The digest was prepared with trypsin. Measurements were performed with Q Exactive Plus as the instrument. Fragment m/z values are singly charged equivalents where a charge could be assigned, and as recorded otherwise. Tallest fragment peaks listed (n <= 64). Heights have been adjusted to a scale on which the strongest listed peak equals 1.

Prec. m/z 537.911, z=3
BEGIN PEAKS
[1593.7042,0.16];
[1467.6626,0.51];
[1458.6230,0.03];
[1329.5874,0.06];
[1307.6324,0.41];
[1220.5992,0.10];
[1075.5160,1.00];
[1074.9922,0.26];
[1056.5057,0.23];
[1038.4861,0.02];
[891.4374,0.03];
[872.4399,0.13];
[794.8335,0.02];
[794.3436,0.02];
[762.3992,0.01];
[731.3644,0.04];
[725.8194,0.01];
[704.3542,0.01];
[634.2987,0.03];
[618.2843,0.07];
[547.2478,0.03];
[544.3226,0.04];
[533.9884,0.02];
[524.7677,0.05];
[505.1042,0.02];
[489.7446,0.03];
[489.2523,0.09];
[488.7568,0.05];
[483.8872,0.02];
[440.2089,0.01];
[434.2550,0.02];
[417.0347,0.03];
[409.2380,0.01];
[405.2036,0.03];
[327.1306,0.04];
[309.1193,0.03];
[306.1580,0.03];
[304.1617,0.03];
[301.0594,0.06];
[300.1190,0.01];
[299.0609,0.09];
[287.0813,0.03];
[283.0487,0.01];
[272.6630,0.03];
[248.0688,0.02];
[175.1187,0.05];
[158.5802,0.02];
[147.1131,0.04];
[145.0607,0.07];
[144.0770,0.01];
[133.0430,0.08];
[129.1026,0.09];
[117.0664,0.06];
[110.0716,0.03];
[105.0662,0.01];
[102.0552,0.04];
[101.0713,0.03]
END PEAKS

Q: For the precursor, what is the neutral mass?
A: 1610.711 Da, obtained as 3 × (m/z − 1.00728).

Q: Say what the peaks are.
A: y1 +K (147.1131) | y5 (634.2987) | y6 +K (762.3992) | y7 +E (891.4374) | y10 +TEV (1220.5992) | y11 +S (1307.6324) | y12 +C(cam) (1467.6626) | b2 +GS (145.0607) | y1-18 (129.1026) | y12-17^2 (725.8194) | b3-18 (287.0813) | a2 (117.0664) | imm(Q) (101.0713) | imm(E) (102.0552) | imm(C(cam)) (133.0430)

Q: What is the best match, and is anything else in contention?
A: GSC(cam)STEVEKETQEK
Posterior probability: 99%
Alternative assignments: none close

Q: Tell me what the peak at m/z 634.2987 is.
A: Peak at m/z 634.2987, assigned y5: the last 5 residues (ETQEK), charge 1+.